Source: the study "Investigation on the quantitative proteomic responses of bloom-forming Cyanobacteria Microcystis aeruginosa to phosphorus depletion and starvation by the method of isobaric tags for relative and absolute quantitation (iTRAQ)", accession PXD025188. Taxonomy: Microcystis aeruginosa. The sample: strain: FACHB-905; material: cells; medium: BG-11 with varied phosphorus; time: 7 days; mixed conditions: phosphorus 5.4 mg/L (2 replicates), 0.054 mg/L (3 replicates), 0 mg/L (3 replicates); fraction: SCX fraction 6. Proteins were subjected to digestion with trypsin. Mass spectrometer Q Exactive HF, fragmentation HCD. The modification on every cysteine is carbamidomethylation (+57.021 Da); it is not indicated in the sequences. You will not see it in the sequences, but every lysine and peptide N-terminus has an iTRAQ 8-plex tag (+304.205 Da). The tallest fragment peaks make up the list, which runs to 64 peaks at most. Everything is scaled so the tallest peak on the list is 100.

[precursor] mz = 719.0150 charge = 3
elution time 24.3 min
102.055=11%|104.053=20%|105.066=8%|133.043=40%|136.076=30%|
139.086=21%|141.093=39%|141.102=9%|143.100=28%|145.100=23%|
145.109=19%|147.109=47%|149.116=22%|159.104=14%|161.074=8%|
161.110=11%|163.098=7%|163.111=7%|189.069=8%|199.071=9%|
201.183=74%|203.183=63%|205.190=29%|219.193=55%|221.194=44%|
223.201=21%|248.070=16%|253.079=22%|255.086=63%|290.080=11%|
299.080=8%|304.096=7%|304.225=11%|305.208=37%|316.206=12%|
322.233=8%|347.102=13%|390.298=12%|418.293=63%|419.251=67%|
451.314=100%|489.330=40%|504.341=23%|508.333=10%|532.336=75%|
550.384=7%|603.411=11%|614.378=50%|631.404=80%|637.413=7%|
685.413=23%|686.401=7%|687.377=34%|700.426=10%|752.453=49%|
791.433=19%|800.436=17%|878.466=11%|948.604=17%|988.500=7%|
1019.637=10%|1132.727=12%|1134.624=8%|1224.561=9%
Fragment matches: {"102.055": "immonium E", "104.053": "immonium M", "133.043": "immonium C(cam)", "136.076": "immonium Y", "304.096": "int(GMD)", "305.208": "whole tag", "347.102": "int(CEG)", "419.251": "b1", "451.314": "y1", "504.341": "a2", "532.336": "b2", "603.411": "a3", "614.378": "y2", "631.404": "b3", "685.413": "y3", "791.433": "b4", "800.436": "y4", "878.466": "b5", "988.500": "y6", "1224.561": "b8"}
Possible sequences: {"NLVCSCEGMDAYK": 0.99}
PTMs: only the fixed ones; Calculated monoisotopic mass: 2154.0369 Da; Error: -6.4 ppm; Share of listed intensity explained: 39%; Backbone bonds with an ion: 11 of 12; Species: Microcystis aeruginosa; Residues the ladder does not order: C6-E7